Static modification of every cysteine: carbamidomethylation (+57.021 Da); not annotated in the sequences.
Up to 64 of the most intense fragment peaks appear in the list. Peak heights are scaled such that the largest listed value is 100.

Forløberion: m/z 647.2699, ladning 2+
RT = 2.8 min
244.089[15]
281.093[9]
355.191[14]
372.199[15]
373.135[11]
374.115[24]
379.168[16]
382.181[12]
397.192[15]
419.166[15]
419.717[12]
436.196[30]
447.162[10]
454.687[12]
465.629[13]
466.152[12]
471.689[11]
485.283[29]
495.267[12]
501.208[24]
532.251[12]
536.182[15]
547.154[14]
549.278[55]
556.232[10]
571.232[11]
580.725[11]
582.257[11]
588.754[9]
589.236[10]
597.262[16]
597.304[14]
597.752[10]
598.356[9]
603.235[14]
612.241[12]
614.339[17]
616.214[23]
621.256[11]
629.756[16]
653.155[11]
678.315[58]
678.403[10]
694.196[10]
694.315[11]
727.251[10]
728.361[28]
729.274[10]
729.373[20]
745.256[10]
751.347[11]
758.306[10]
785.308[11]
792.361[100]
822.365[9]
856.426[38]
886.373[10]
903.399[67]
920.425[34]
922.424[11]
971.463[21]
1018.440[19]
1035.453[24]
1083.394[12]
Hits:
1. EEDQNELNM[Oxidation]R - almost certain
PTMs: oxidation on M9
Chemical formula: C49H80N16O23S
Theoretical neutral mass: 1292.5303 Da
Intensity explained: 53%
Backbone bonds with an ion: 6 of 9
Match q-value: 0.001
Protein match: Cilia- and flagella-associated protein 91 (Cfap91, Q8BRC6)
Position in protein: 303-312
Organism: Mus musculus
Observed mass: 1292.525 Da
Residues whose order the peaks leave open: N8-R10
Ion assignments: 244.089 -> internal DQ, 372.199 -> y3-CH4SO, 373.135 -> internal EDQ, 374.115 -> b3, 419.166 -> y3-NH3, 436.196 -> y3, 485.283 -> y4-CH4SO, 532.251 -> y4-NH3, 549.278 -> y4, 616.214 -> b5, 678.315 -> y5, 727.251 -> b6-H2O, 728.361 -> y6-CH4SO, 745.256 -> b6, 792.361 -> y6, 856.426 -> y7-CH4SO, 903.399 -> y7-NH3, 920.425 -> y7, 1018.440 -> y8-NH3, 1035.453 -> y8

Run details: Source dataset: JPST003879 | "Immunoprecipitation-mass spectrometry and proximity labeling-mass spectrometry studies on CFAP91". The analysed material came from Mus musculus. Experimental condition: method: nanoLC-MS/MS, timsTOF Pro. Proteins were digested with trypsin.